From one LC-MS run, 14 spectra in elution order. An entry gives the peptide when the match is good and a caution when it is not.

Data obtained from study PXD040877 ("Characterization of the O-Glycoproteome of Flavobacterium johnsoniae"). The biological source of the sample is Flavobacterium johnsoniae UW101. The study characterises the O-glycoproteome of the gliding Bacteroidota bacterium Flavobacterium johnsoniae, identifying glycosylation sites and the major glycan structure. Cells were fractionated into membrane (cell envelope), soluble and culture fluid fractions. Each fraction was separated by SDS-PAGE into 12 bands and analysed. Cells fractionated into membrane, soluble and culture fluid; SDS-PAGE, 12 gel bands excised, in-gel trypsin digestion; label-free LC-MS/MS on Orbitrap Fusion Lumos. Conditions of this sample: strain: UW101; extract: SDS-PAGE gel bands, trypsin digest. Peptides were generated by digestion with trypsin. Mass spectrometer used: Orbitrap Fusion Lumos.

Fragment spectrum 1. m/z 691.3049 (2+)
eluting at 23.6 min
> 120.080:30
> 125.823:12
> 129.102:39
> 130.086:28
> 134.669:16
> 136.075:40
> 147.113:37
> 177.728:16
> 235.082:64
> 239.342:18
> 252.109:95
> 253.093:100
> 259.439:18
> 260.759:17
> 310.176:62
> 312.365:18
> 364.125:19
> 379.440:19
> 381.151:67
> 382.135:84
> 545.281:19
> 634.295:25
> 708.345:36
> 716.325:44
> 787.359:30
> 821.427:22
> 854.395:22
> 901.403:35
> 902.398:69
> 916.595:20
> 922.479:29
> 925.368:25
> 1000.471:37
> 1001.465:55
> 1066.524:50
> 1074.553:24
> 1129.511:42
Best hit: N[Deamidated]HEVNASGDFYK
Est. probability: 98%
Calculated monoisotopic mass: 1380.5946 Da
Assigned peaks:
147.113 → y1+
310.176 → y2+
716.325 → y6+
787.359 → y7+
901.403 → y8+
1000.471 → y9+
1129.511 → y10+
253.093 → b2+
382.135 → b3+
925.368 → b9+
129.102 → y1-H2O+
130.086 → y1-NH3+
235.082 → b2-H2O+
364.125 → b3-H2O+
120.080 → imm. F
136.075 → imm. Y

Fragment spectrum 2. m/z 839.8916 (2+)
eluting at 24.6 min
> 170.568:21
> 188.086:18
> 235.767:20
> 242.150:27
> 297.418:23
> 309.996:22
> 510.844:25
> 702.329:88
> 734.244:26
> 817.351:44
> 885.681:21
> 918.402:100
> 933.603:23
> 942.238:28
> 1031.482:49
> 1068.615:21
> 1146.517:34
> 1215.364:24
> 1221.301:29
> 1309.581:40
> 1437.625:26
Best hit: IQQYDITN[Deamidated]GGGNNQR
Est. probability: 99%
Calculated monoisotopic mass: 1677.7707 Da
Assigned peaks:
702.329 → y7+
817.351 → y8+
918.402 → y9+
1031.482 → y10+
1146.517 → y11+
1309.581 → y12+
1437.625 → y13+
242.150 → b2+

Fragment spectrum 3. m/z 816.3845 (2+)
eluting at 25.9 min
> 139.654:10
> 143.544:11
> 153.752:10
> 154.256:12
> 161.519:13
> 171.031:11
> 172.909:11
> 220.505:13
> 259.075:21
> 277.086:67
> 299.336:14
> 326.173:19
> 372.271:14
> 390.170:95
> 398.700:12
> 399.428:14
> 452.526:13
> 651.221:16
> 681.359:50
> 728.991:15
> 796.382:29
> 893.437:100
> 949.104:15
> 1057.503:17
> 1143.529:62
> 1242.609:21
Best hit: M[Oxidation]ELVSYPN[Deamidated]GKGYEK
Est. probability: 90%
Calculated monoisotopic mass: 1630.7549 Da
Assigned peaks:
681.359 → y6+
796.382 → y7+
398.700 → y7++
893.437 → y8+
1143.529 → y10+
1242.609 → y11+
277.086 → b2+
390.170 → b3+
259.075 → b2-H2O+
326.173 → b3-CH4SO+

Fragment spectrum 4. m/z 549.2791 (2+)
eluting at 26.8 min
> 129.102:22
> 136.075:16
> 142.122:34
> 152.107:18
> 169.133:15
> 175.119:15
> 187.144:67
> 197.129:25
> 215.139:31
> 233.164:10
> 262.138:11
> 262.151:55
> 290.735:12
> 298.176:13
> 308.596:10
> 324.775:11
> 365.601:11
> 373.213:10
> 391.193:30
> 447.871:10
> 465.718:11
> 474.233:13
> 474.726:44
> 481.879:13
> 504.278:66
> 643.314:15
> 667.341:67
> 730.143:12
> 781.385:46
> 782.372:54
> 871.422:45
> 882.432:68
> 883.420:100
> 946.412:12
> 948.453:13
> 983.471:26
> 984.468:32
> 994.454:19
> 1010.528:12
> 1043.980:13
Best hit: LTTN[Deamidated]YLESR
Est. probability: 95%
Calculated monoisotopic mass: 1096.5401 Da
Assigned peaks:
175.119 → y1+
262.151 → y2+
391.193 → y3+
504.278 → y4+
667.341 → y5+
782.372 → y6+
883.420 → y7+
984.468 → y8+
215.139 → b2+
197.129 → b2-H2O+
298.176 → b3-H2O+
187.144 → a2+
136.075 → imm. Y

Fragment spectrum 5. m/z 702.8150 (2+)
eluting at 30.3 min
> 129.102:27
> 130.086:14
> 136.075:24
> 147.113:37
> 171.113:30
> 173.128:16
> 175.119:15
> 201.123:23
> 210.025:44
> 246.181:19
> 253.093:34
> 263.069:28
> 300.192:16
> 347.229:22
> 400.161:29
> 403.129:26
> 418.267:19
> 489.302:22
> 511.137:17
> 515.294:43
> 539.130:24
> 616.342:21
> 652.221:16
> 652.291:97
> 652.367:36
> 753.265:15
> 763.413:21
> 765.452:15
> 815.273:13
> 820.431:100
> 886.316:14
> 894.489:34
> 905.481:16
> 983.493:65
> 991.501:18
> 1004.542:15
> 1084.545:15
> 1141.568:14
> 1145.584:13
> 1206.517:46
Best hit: M[Oxidation]DGTYGFTPAATR picked at isotope +1
Est. probability: 99%
Calculated monoisotopic mass: 1402.6187 Da
Assigned peaks:
175.119 → y1+
515.294 → y5+
616.342 → y6+
763.413 → y7+
820.431 → y8+
983.493 → y9+
1084.545 → y10+
1141.568 → y11+
263.069 → b2+
403.129 → b4-H2O+
136.075 → imm. Y

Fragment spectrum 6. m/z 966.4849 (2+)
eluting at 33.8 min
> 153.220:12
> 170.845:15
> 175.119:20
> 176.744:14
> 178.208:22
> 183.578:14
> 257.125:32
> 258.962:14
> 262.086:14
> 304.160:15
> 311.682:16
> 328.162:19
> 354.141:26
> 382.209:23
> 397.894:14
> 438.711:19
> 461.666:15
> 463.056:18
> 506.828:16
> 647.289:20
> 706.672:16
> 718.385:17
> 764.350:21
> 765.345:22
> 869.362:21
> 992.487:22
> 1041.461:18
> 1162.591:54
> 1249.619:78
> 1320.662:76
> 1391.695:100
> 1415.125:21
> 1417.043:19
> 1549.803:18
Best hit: AANAGGVAASGLE[Methyl]MTQNSIR
Est. probability: 40%
Assigned peaks:
175.119 → y1+
718.385 → y6+
992.487 → y8+
1162.591 → y10+
1249.619 → y11+
1320.662 → y12+
1391.695 → y13+
257.125 → b3+
328.162 → b4+

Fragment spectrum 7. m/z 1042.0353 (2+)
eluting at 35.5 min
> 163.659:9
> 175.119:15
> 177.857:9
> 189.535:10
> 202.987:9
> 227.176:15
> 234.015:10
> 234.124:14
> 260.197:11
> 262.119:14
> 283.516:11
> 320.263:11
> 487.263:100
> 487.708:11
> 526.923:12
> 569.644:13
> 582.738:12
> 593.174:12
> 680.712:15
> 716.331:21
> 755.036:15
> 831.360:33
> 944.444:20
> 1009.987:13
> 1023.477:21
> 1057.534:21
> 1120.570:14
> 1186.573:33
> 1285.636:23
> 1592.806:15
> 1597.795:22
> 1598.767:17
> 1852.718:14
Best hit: IITTGPQSVELIN[Deamidated]NDPNTR
Est. probability: 95%
Calculated monoisotopic mass: 2082.0593 Da
Assigned peaks:
175.119 → y1+
487.263 → y4+
716.331 → y6+
831.360 → y7+
944.444 → y8+
1057.534 → y9+
1186.573 → y10+
1285.636 → y11+
1597.795 → y14+
227.176 → b2+

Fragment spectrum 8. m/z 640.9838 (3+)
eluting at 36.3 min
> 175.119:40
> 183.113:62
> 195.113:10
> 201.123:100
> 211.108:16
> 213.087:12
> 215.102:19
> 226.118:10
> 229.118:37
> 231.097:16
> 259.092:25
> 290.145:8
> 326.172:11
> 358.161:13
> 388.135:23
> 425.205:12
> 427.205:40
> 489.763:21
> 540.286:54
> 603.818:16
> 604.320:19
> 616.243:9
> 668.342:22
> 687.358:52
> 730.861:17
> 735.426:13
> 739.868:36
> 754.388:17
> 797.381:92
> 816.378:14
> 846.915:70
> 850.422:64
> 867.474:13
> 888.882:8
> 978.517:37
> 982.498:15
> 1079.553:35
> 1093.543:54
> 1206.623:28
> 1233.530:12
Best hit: EVVDE[Methyl]ELDKYFIHDR
Est. probability: 85%
Competing matches: EVVDEE[Methyl]LDKYFIHDR (5%)
Calculated monoisotopic mass: 1919.9265 Da
Assigned peaks (top candidate):
175.119 → y1+
290.145 → y2+
427.205 → y3+
540.286 → y4+
687.358 → y5+
850.422 → y6+
978.517 → y7+
489.763 → y7++
1093.543 → y8+
1206.623 → y9+
603.818 → y9++
668.342 → y10++
739.868 → y11++
797.381 → y12++
846.915 → y13++
229.118 → b2+
730.861 → y11-H2O++
211.108 → b2-H2O+
425.205 → b4-H2O+
201.123 → a2+
215.102 → int. VD
231.097 → int. DE[Methyl]-CO
259.092 → int. DE[Methyl]
358.161 → int. VDE[Methyl]
388.135 → int. DE[Methyl]E
604.320 → y9++ M+1

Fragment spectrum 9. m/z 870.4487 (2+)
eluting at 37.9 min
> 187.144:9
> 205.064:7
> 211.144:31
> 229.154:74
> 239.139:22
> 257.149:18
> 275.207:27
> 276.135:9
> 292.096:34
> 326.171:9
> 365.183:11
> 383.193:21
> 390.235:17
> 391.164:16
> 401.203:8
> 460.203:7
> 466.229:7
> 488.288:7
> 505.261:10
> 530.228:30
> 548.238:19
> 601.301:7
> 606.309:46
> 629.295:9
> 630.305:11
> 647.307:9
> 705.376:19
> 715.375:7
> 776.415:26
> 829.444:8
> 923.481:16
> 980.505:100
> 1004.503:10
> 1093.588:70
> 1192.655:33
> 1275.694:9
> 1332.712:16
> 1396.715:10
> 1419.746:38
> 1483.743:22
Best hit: [Acetyl]-TISGM[Oxidation]VLGFAVTDDKK
Est. probability: 80%
Assigned peaks:
275.207 → y2+
390.235 → y3+
505.261 → y4+
606.309 → y5+
705.376 → y6+
776.415 → y7+
923.481 → y8+
980.505 → y9+
1093.588 → y10+
1192.655 → y11+
1396.715 → y13+
1483.743 → y14+
257.149 → b2+
401.203 → b4+
548.238 → b5+
647.307 → b6+
1275.694 → y12-CH4SO+
1332.712 → y13-CH4SO+
1419.746 → y14-CH4SO+
239.139 → b2-H2O+
326.171 → b3-H2O+
383.193 → b4-H2O+
530.228 → b5-H2O+
629.295 → b6-H2O+
229.154 → a2+
205.064 → int. GM[Oxidation]
276.135 → int. GFA
292.096 → int. SGM[Oxidation]
391.164 → int. SGM[Oxidation]V
460.203 → int. TDDK

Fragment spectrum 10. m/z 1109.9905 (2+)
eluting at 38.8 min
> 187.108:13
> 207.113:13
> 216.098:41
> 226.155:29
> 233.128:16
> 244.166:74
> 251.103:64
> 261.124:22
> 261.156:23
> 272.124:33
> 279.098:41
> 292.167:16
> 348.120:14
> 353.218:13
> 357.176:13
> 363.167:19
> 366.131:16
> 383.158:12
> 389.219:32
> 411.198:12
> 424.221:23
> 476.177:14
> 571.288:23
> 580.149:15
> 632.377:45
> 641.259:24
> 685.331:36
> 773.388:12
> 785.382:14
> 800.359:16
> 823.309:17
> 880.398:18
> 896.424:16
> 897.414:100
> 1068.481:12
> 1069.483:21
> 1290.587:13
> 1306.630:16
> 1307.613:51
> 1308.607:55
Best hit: DYSQFVGDPAAGNPN[Deamidated]NFYGGK
Est. probability: 85%
Competing matches: DYSQFVGDPAAGNPNN[Deamidated]FYGGK (15%)
Calculated monoisotopic mass: 2217.9603 Da
Assigned peaks (top candidate):
261.156 → y3+
424.221 → y4+
571.288 → y5+
685.331 → y6+
800.359 → y7+
897.414 → y8+
1068.481 → y10+
1307.613 → y13+
279.098 → b2+
366.131 → b3+
641.259 → b5+
187.108 → y2-NH3+
1290.587 → y13-NH3+
348.120 → b3-H2O+
476.177 → b4-H2O+
251.103 → a2+
216.098 → int. SQ
272.124 → int. VGD
363.167 → int. SQF
411.198 → int. PAAGN
1308.607 → y13+ M+1

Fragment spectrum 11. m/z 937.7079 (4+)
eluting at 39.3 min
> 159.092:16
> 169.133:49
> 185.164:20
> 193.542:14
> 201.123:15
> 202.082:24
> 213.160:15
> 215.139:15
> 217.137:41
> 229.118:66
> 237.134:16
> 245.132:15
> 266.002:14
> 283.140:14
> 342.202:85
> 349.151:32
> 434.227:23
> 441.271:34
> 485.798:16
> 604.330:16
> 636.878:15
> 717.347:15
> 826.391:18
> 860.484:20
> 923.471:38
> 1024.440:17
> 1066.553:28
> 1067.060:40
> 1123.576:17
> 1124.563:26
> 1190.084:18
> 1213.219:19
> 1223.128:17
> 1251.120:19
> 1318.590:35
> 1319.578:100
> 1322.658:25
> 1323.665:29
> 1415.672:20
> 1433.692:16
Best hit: LMSN[Deamidated]FFAQTEALM[Oxidation]NGKTPAQVQAEFDKQGLSAEK picked at isotope +1
Est. probability: 35%
Competing matches: LMSNFFAQTEALM[Oxidation]N[Deamidated]GKTPAQVQAEFDKQGLSAEK picked at isotope +1 (10%); LMSNFFAQ[Deamidated]TEALM[Oxidation]NGKTPAQVQAEFDKQGLSAEK picked at isotope +1 (10%)
Assigned peaks (top candidate):
434.227 → y4+
604.330 → y6+
860.484 → y8+
1322.658 → y12+
923.471 → y17++
1066.553 → y20++
1123.576 → y21++
245.132 → b2+
1433.692 → y13-NH3+
717.347 → y13-NH3++
1024.440 → b9-NH3+
217.137 → a2+
1067.060 → y20++ M+1
1323.665 → y12+ M+1

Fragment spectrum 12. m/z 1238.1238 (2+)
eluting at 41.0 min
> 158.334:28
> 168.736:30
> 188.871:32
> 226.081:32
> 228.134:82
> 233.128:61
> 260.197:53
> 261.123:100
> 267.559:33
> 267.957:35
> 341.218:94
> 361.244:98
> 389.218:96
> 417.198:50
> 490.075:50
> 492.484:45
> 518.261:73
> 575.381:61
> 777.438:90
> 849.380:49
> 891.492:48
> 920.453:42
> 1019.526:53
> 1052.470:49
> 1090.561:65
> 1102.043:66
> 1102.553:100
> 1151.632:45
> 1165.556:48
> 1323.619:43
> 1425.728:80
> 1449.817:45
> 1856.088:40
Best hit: ASIPYKENFSADIFNSDTITLK picked at isotope +1
Est. probability: 90%
Calculated monoisotopic mass: 2473.2377 Da
Assigned peaks:
260.197 → y2+
361.244 → y3+
575.381 → y5+
777.438 → y7+
891.492 → y8+
1151.632 → y10+
1102.043 → y19++
1323.619 → b12+
389.218 → int. PYK
417.198 → int. SDTI
518.261 → int. PYKE
1102.553 → y19++ M+1

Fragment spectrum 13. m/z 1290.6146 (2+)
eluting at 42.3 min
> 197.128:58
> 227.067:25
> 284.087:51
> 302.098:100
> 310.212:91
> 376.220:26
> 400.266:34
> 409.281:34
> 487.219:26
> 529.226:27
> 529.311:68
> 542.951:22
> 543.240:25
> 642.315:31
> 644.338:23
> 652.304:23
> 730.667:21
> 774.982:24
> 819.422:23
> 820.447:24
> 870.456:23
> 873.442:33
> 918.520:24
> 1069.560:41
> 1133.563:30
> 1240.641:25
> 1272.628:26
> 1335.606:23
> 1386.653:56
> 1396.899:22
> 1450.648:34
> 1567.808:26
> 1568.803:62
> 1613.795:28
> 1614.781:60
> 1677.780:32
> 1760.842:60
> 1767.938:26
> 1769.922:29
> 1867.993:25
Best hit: VN[Deamidated]EANLIFNIDSDLM[Oxidation]TGADEPKR picked at isotope +1
Est. probability: 50%
Competing matches: VNEAN[Deamidated]LIFNIDSDLM[Oxidation]TGADEPKR picked at isotope +1 (40%)
Assigned peaks (top candidate):
400.266 → y3+
529.311 → y4+
644.338 → y5+
873.442 → y8+
1133.563 → y10+
1450.648 → y13+
1677.780 → y15+
529.226 → b5+
642.315 → b6+
1069.560 → y10-CH4SO+
1386.653 → y13-CH4SO+
1760.842 → y16-CH4SO+

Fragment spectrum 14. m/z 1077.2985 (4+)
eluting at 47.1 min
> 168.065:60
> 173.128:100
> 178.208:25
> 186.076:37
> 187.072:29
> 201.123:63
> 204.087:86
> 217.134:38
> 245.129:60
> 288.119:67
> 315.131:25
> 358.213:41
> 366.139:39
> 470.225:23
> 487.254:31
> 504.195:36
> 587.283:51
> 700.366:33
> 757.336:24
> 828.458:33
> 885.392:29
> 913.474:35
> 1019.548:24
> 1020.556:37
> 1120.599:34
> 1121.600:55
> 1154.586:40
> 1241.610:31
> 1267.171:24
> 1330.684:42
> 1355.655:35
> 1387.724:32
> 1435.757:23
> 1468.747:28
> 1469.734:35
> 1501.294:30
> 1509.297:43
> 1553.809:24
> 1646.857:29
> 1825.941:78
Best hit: TVTGETDAQINASPFLEEFTSLKPFIINSPNDKIYNYK picked at isotope +1
Est. probability: 90%
Calculated monoisotopic mass: 4304.1529 Da
Assigned peaks:
587.283 → y4+
700.366 → y5+
828.458 → y6+
1154.586 → y9+
1241.610 → y10+
1355.655 → y11+
1468.747 → y12+
1825.941 → y15+
913.474 → y15++
1330.684 → y22++
1509.297 → y25++
201.123 → b2+
470.225 → b5-H2O+
757.336 → b8-H2O+
885.392 → b9-H2O+
173.128 → a2+
187.072 → int. GE
217.134 → int. PF-CO
245.129 → int. PF
288.119 → int. TGE
315.131 → int. DAQ
358.213 → int. PFL
487.254 → int. PFLE